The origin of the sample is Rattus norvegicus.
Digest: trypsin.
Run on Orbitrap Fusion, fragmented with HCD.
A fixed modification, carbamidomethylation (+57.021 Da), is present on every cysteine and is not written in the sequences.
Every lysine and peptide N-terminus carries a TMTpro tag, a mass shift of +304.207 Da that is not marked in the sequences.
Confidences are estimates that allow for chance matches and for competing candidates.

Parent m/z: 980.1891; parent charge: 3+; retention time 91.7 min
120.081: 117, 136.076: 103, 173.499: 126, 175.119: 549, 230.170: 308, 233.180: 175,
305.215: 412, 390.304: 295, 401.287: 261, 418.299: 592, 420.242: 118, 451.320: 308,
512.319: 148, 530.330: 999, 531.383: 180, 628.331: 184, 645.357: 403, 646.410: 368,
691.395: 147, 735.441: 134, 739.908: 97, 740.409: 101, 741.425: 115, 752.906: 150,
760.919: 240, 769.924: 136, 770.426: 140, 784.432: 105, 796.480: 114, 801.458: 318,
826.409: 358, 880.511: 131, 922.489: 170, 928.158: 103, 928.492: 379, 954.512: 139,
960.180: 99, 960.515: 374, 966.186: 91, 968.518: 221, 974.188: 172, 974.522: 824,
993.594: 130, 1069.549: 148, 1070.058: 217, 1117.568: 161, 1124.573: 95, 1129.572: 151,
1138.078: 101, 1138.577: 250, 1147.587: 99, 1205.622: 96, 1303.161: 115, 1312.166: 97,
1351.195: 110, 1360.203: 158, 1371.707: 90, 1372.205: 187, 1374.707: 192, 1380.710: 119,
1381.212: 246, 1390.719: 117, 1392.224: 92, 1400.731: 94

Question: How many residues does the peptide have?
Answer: Length: 21 residues.

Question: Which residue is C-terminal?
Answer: R, that is, arginine.

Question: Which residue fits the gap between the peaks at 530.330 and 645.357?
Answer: Gap of 115.027 observed, consistent with residue mass 115.027 for aspartate (D).

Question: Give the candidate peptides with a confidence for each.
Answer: {"LLDSFIYEDQIRPQDRDELLR": 0.99}

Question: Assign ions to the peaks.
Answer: {"y4": 530.330, "prec-NH3(3+)": 974.522, "b1": 418.299, "y1": 175.119, "cleaved tag": 305.215, "y5": 645.357, "b3": 646.410, "y6": 801.458, "a1": 390.304, "y3": 401.287, "y18-NH3(2+)": 1138.577, "y12-H2O(2+)": 760.919, "b15(2+)+i": 1070.058, "y5-NH3": 628.331, "b2": 531.383, "prec-H2O(3+)": 974.188, "b15(2+)": 1069.549, "y4-H2O": 512.319, "y12(2+)+i": 770.426, "y12(2+)": 769.924, "b5": 880.511, "b6": 993.594, "F immonium": 120.081, "y6-NH3": 784.432, "Y immonium": 136.076, "y18-H2O(2+)": 1138.078, "y9-NH3": 1124.573, "b9": 1400.731}

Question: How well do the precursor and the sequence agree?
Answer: A theoretical m/z of 980.1913 puts the error at -2.2 ppm.

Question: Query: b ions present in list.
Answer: b1, b2, b3, b5, b6, b9 and b15.